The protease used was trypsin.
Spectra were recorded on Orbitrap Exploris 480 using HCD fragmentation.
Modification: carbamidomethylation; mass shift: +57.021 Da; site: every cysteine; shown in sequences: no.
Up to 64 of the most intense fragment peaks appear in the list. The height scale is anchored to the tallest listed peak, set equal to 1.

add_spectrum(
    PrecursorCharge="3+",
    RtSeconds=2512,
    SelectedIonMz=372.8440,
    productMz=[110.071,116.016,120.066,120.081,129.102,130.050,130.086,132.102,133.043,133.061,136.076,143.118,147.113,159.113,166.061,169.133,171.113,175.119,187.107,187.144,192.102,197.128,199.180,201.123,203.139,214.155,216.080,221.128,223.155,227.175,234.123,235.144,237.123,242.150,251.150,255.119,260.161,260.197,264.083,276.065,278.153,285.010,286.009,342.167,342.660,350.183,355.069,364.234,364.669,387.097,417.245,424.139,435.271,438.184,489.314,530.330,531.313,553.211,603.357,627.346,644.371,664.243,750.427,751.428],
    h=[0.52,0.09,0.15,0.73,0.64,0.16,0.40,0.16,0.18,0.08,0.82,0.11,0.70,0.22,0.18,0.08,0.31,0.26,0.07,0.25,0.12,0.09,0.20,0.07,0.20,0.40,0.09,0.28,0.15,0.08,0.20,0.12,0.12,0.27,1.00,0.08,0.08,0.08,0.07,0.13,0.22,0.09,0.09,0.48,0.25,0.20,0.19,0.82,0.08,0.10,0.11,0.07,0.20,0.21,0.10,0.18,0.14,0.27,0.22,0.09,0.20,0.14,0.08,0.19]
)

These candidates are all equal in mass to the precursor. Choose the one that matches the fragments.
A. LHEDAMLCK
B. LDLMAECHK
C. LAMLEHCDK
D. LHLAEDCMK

Answer: D
For the b and y ions, the match counts are 2 for A, 1 for B, 1 for C and 7 for D.

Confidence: 99%
Marked peaks: immonium H at 110.07, y1-H2O at 129.10, y1-NH3 at 130.09, immonium C(cam) at 133.04, y1 at 147.11, a2 at 223.16, b2 at 251.15, y2 at 278.15, b3 at 364.23, b4 at 435.27, y3 at 438.18, y4 at 553.21, y5-H2O at 664.24